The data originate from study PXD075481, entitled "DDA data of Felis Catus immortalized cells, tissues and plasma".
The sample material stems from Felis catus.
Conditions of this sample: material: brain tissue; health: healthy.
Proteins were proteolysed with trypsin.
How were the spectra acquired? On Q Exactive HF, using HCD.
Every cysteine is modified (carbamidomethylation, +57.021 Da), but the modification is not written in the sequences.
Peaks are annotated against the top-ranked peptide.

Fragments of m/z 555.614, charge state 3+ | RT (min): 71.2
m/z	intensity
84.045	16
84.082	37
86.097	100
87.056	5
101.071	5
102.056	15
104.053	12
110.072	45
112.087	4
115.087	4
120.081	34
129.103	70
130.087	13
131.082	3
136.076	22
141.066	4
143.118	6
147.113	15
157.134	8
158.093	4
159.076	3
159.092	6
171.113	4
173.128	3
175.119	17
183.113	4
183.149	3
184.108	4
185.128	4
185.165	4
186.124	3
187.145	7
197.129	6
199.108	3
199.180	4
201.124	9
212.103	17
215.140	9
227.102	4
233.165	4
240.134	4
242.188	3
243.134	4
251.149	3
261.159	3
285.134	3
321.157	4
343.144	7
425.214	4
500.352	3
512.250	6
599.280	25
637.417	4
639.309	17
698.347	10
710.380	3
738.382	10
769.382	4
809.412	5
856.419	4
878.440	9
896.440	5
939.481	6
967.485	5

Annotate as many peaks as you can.
84.045 a1+, 86.097 imm. L/I, 101.071 imm. Q, 102.056 imm. E, 112.087 imm. R-NH3, 136.076 imm. Y, 158.093 y1-NH3+, 175.119 y1+, 197.129 a2+, 321.157 y2-NH3+, 425.214 y3+, 512.250 y4+, 599.280 y5+, 639.309 b5+, 698.347 y6+, 710.380 a6+, 738.382 b6+, 769.382 y7+, 809.412 b7+, 856.419 y8+, 878.440 b8-H2O+, 896.440 b8+, 967.485 b9+

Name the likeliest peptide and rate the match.
[-17.0265]-QIREEVASAVSSSYR
P(correct): 0.99
Competing matches: -

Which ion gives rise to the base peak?
Peak m/z 86.097 -> imm. L/I: the immonium ion of leucine or isoleucine.

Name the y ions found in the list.
y1, y3, y4, y5, y6, y7 and y8.